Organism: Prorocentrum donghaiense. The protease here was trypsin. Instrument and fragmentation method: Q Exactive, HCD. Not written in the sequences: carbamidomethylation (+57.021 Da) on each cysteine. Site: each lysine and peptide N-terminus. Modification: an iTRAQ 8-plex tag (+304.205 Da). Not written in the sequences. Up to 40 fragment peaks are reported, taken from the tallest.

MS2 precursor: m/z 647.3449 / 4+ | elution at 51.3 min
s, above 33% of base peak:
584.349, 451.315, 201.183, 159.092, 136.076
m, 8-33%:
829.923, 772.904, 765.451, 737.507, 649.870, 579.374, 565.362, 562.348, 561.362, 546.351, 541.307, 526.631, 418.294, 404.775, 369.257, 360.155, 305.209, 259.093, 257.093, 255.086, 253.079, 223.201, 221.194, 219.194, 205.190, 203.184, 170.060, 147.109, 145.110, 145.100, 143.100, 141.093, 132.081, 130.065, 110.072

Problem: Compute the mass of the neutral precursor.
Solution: The value is 2585.350 Da, the product of (m/z − 1.00728) and 4.

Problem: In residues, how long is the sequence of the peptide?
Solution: 13 residues.

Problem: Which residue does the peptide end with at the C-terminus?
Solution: Lysine, written K.

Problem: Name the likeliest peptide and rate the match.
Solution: KAPFDMMDNYWQK
Estimated probability: 99%

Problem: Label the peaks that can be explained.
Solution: 159.092 (immonium W), 136.076 (immonium Y), 451.315 (y1+), 584.349 (b5++), 562.348 (y2-NH3+), 404.775 (b2++), 772.904 (b8++), 829.923 (b9++), 579.374 (y2+), 649.870 (b6++), 305.209 (cleaved tag), 369.257 (b1++), 737.507 (b1+), 765.451 (y3+), 561.362 (y2-H2O+), 360.155 (internal PFD)